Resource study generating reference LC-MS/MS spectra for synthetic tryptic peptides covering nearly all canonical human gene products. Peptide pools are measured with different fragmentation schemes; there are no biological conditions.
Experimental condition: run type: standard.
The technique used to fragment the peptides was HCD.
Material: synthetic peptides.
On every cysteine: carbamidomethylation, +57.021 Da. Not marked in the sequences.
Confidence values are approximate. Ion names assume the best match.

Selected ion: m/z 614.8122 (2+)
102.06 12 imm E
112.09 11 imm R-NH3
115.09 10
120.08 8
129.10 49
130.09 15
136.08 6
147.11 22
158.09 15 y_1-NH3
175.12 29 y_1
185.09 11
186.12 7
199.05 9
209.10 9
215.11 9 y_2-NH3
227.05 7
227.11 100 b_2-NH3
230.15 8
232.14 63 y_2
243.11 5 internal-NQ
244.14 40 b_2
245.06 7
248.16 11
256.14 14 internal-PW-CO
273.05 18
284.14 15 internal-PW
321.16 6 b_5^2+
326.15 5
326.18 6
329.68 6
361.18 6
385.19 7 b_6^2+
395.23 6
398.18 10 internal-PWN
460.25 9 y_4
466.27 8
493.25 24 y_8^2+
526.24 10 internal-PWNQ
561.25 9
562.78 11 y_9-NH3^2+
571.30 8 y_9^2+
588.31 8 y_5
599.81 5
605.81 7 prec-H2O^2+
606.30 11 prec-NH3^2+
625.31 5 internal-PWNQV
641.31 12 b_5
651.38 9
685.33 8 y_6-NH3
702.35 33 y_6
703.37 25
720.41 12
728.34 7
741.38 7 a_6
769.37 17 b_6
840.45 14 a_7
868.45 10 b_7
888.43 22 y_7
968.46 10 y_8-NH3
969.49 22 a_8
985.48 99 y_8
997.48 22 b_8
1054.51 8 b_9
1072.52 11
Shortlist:
1. SRPWNQVEGR	0.99
Modifications: none
Calculated monoisotopic mass: 1227.6109 Da
Precursor mass error: -0.8 ppm
Stretches of unproven order: none